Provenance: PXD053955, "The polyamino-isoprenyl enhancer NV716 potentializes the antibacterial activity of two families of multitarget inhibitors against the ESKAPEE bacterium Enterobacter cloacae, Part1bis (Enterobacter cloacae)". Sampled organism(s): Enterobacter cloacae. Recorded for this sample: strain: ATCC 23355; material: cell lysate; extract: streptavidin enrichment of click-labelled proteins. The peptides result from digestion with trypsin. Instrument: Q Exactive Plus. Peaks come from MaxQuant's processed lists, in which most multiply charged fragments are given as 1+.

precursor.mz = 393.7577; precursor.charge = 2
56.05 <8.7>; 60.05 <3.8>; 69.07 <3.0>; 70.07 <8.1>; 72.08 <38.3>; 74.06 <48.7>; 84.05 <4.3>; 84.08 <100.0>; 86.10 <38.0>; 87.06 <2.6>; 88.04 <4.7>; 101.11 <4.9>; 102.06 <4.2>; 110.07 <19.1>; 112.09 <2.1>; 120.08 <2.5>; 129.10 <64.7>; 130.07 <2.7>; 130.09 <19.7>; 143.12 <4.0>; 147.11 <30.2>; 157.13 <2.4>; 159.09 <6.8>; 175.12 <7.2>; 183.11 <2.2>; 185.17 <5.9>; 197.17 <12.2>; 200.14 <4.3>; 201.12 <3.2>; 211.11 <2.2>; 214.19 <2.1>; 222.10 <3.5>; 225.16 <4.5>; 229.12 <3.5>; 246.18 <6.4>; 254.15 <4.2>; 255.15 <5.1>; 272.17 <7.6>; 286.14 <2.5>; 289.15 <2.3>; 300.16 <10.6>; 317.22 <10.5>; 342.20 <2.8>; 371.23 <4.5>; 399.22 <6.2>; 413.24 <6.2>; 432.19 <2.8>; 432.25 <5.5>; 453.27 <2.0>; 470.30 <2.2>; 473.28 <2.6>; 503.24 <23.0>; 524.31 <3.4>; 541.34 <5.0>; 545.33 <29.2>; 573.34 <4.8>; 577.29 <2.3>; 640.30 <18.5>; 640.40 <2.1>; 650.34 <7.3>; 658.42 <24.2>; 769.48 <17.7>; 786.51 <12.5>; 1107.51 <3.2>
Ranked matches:
#1 KIIDAVK (more likely than not)
#2 KLIDAVK (less likely)
Observed mass: 785.501 Da
Peak identities under the best match:
y1: 147.11
y2: 246.18
y3: 317.22
y5: 545.33
y6: 658.42
b4: 470.30
b5: 541.34
b6: 640.40
y1-H2O: 129.10
y1-NH3: 130.09
b2-NH3: 225.16
b4-NH3: 453.27
b5-NH3: 524.31
a1: 101.11
a2: 214.19
precursor: 786.51
internal DAV: 286.14
internal IDA: 300.16
internal IID: 342.20
internal IDAV: 399.22
internal IIDA: 413.24
V immonium: 72.08
K-NH3 immonium: 84.08
L/I immonium: 86.10
D immonium: 88.04